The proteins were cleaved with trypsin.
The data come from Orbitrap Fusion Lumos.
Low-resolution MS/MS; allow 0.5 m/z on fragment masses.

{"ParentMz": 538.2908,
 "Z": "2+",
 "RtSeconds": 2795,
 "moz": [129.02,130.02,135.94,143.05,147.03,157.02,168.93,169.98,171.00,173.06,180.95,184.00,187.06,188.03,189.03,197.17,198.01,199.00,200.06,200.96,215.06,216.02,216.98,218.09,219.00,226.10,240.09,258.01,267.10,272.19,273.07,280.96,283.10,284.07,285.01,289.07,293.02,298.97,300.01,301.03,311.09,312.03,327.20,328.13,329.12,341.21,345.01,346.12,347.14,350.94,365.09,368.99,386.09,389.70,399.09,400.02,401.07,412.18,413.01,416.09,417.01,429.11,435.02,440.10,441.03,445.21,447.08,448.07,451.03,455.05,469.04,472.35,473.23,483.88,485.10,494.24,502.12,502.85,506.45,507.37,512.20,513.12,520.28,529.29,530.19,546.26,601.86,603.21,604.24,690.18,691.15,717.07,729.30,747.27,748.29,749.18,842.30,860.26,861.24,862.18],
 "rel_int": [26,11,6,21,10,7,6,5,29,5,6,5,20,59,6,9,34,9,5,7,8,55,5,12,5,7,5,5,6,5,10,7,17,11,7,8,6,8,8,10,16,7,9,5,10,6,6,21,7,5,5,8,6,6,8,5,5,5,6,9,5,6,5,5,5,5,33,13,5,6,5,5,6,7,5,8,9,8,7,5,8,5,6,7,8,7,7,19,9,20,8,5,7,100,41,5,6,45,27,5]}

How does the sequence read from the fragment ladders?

Precursor at m/z 538.2908 and 2+, hence neutral mass 1074.567 Da.

Stepping through the y ions from the C-terminus, beginning from water plus a proton (19.018):
y1 147.03: +128.01 = K/Q
y2 218.09: +71.06 = A
y3 289.07: +70.98 = A
y4 346.12: +57.05 = G
y5 447.08: +100.96 = T
y6 546.26: +99.18 = V
y7 603.21: +56.95 = G
y8 690.18: +86.97 = S
y9 747.27: +57.09 = G
y10 860.26: +112.99 = L/I
Gap between the last y ion and the whole peptide (MH+): 215.31 = perhaps K/Q + S, or N + T (order unknown)

b-ion series, N-terminus onward, starting at 1.007 (a proton):
b2 216.02: +215.01 = perhaps K/Q + S, or N + T (order unknown)
b3 329.12: +113.10 = L/I
b4 386.09: +56.97 = G
b5 473.23: +87.14 = S
b6 530.19: +56.96 = G

Sequence with mass gaps: [215.01]LGSGVTGAA(K/Q). L is written for L/I.

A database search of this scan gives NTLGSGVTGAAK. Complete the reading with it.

215.01 Da is NT, whose residues add up to 215.091.
Total: 1074.567 Da calculated, 1074.567 Da from the precursor.

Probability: 99%
Fragment assignments:
| m/z | ion |
|---|---|
| 747.27 | y9 |
| 188.03 | a2 |
| 216.02 | b2 |
| 860.26 | y10 |
| 748.29 | y9 M+1 |
| 198.01 | b2-H2O |
| 447.08 | y5 |
| 861.24 | y10 M+1 |
| 129.02 | y1-H2O |
| 346.12 | y4 |
| 690.18 | y8 |
| 603.21 | y7 |
| 311.09 | b3-H2O |
| 448.07 | y5 M+1 |
| 218.09 | y2 |
| 147.03 | y1 |
| 301.03 | a3 |
| 329.12 | b3 |
| 604.24 | y7 M+1 |
| 502.12 | a6 |
| 368.99 | b4-NH3 |
| 691.15 | y8 M+1 |
| 512.20 | b6-H2O |
| 530.19 | b6 |
| 289.07 | y3 |
| 729.30 | y9-H2O |
| 546.26 | y6 |
| 429.11 | y5-H2O |
| 473.23 | b5 |
| 386.09 | b4 |
| 455.05 | b5-H2O |
| 445.21 | a5 |